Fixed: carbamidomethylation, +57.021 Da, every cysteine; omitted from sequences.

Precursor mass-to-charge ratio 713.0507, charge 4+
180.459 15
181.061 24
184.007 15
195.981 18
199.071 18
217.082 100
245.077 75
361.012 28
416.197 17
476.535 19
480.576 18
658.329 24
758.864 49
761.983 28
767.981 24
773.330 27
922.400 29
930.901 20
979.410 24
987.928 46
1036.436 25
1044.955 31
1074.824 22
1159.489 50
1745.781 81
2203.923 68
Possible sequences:
1) DESSLNDNNDNDNSKDREETSSHAR, 0.90
Modifications: none
Precursor error: +0.3 ppm
Explained intensity: 73%
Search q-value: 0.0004
Taxon: Saccharomyces cerevisiae
Residues the ladder does not order: D1-E2, S3-L5, N11-D12, N13-E19, T20-R25
Ion assignments:
217.082 a2
245.077 b2
658.329 y6
758.864 y13^2+
773.330 y20^3+
922.400 y16-17^2+
930.901 y16^2+
979.410 y17-17^2+
987.928 y17^2+
1036.436 y18-17^2+
1044.955 y18^2+
1159.489 y20^2+
1745.781 y15
2203.923 y19

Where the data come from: The sample under study is from Saccharomyces cerevisiae. Sample details: material: affinity pull-down eluate. Enzyme: trypsin. Instrument | Orbitrap Fusion Lumos. Processing: isotope clusters collapsed and converted to charge 1; other peaks left as measured.